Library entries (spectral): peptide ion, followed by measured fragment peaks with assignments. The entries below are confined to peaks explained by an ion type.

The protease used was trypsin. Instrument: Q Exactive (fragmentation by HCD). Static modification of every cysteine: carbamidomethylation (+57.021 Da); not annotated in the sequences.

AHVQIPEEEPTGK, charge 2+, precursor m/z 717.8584
	110.0709: I = 0.101 imm. H
	129.1017: I = 0.096 y1-H2O
	147.1116: I = 0.069 y1
	181.1075: I = 0.150 a2
	204.1330: I = 0.112 y2
	209.1021: I = 1.000 b2
	228.1330: I = 0.076 internal VQ
	237.1346: I = 0.053 internal HV
	308.1694: I = 0.371 b3
	384.2217: I = 0.057 y4-H2O
	402.2322: I = 0.400 y4
	436.2278: I = 0.302 b4
	485.1840: I = 0.094 internal PEEE
	513.2651: I = 0.052 y5-H2O
	521.3188: I = 0.056 a5
	531.2725: I = 0.062 y5
	549.3110: I = 0.142 b5
	660.3152: I = 0.055 y6
	886.4095: I = 0.440 y8
	999.4895: I = 0.078 y9
	1110.5203: I = 0.065 y10-NH3
	1127.5505: I = 0.061 y10
	1226.6144: I = 0.093 y11
Probability correct: 99%

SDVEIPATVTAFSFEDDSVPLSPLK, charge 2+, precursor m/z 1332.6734
	203.0662: I = 0.086 b2
	229.1185: I = 0.257 internal VE
	252.1344: I = 0.200 internal PAT-H2O
	270.1452: I = 0.167 internal PAT
	274.1398: I = 0.032 a3
	298.1769: I = 0.063 internal PLS
	302.1354: I = 0.435 b3
	342.2029: I = 0.060 internal VEI
	344.1463: I = 0.079 internal DVE
	357.2499: I = 0.283 y3
	369.2141: I = 0.078 internal PATV
	403.1819: I = 0.141 a4
	413.1683: I = 0.053 b4-H2O
	431.1767: I = 0.655 b4
	444.2816: I = 0.186 y4
	470.2629: I = 0.059 internal PATVT
	544.2626: I = 0.075 b5
	636.4094: I = 0.083 y6-H2O
	654.4185: I = 1.000 y6
	753.4867: I = 0.053 y7
	840.5177: I = 0.133 y8
	955.5468: I = 0.078 y9
	1070.5728: I = 0.066 y10
	1199.6080: I = 0.061 y11
	1346.6808: I = 0.046 y12
	1433.7100: I = 0.143 y13
	1580.7841: I = 0.089 y14
	1581.8005: I = 0.096 y14 13C
	1651.8179: I = 0.057 y15
	1652.8276: I = 0.070 y15 13C
	1752.8707: I = 0.141 y16
	2121.0708: I = 0.166 y20
Probability correct: 99%